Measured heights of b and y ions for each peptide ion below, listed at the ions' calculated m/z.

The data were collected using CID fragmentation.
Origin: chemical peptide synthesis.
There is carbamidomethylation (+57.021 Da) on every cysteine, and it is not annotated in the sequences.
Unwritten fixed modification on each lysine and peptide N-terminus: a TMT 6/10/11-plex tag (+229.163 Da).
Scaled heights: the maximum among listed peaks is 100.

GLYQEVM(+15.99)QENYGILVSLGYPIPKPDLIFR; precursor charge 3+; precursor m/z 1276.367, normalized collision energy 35
<peaks>
400.276: 5% (b2+)
548.355: 29% (y4+)
559.350: 2% (y7++)
563.339: 10% (b3+)
607.877: 39% (y8++)
663.382: 5% (y5+)
664.419: 3% (y9++)
691.398: 14% (b4+)
712.945: 32% (y10++)
760.435: 25% (y6+)
794.477: 11% (y11++)
820.440: 45% (b5+)
822.987: 13% (y12++)
879.529: 10% (y13++)
919.509: 62% (b6+)
923.045: 18% (y14++)
972.580: 11% (y15++)
1029.122: 5% (y16++)
1066.544: 24% (b7+)
1085.664: 10% (y17++)
1114.174: 10% (y18++)
1117.693: 7% (y7+)
1194.603: 16% (b8+)
1195.706: 12% (y19++)
1214.746: 62% (y8+)
1252.728: 5% (y20++)
1317.249: 3% (y21++)
1323.645: 17% (b9+)
1327.830: 12% (y9+)
1381.278: 5% (y22++)
1424.883: 100% (y10+)
1437.688: 12% (b10+)
1454.796: 2% (y23++)
1504.330: 5% (y24++)
1534.333: 6% (b23++)
1568.851: 3% (y25++)
1582.859: 3% (b24++)
1587.946: 13% (y11+)
1600.751: 13% (b11+)
1632.881: 6% (y26++)
1640.372: 6% (b25++)
1644.968: 38% (y12+)
1657.773: 7% (b12+)
1696.914: 2% (b26++)
1714.412: 2% (y27++)
1758.052: 8% (y13+)
1770.857: 10% (b13+)
1826.991: 8% (b28++)
1845.084: 22% (y14+)
1883.941: 6% (b14+)
1944.152: 5% (y15+)
1983.010: 7% (b15+)
</peaks>

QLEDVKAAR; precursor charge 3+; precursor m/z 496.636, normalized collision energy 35
<peaks>
175.119: 6% (y1+)
337.729: 2% (y4++)
358.229: 4% (b1+)
387.263: 100% (y5++)
444.777: 13% (y6++)
471.313: 4% (b2+)
509.298: 1% (y7++)
565.840: 7% (y8++)
586.358: 16% (b6++)
600.355: 7% (b3+)
621.877: 21% (b7++)
657.395: 37% (b8++)
715.382: 38% (b4+)
</peaks>

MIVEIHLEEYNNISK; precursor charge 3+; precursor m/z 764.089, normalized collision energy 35
<peaks>
376.276: 38% (y1+)
463.308: 94% (y2+)
474.295: 12% (b2+)
476.778: 69% (b6++)
533.320: 38% (b7++)
573.363: 6% (b3+)
576.392: 25% (y3+)
597.841: 56% (b8++)
662.363: 94% (b9++)
690.435: 44% (y4+)
702.406: 56% (b4+)
738.388: 12% (y10++)
794.930: 31% (y11++)
800.916: 44% (b11++)
804.478: 44% (y5+)
815.490: 50% (b5+)
857.937: 81% (b12++)
859.452: 25% (y12++)
914.479: 100% (b13++)
952.549: 19% (b6+)
957.995: 6% (b14++)
967.541: 38% (y6+)
1065.633: 6% (b7+)
1096.584: 19% (y7+)
1225.626: 19% (y8+)
1338.710: 6% (y9+)
</peaks>

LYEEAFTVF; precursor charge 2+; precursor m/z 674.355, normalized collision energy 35
<peaks>
513.271: 33% (y4+)
982.508: 100% (b6+)
1083.556: 100% (b7+)
</peaks>

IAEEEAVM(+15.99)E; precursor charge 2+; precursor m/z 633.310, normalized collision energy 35
<peaks>
295.096: 46% (y2+)
394.164: 9% (y3+)
414.291: 1% (b2+)
465.201: 5% (y4+)
543.334: 5% (b3+)
594.244: 4% (y5+)
672.377: 4% (b4+)
723.287: 2% (y6+)
801.419: 11% (b5+)
852.329: 1% (y7+)
872.456: 27% (b6+)
971.525: 100% (b7+)
1118.560: 3% (b8+)
</peaks>

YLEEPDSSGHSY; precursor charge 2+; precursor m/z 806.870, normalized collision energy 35
<peaks>
393.234: 6% (b1+)
406.172: 6% (y3+)
463.194: 4% (y4+)
506.318: 7% (b2+)
550.226: 5% (y5+)
554.215: 3% (y10++)
610.757: 2% (y11++)
635.360: 20% (b3+)
637.258: 26% (y6+)
672.817: 100% (b10++)
716.333: 87% (b11++)
752.285: 1% (y7+)
764.403: 47% (b4+)
849.337: 23% (y8+)
861.456: 2% (b5+)
976.482: 52% (b6+)
978.380: 8% (y9+)
1063.515: 10% (b7+)
1107.422: 3% (y10+)
1150.547: 14% (b8+)
1207.568: 43% (b9+)
1220.507: 5% (y11+)
1344.627: 2% (b10+)
</peaks>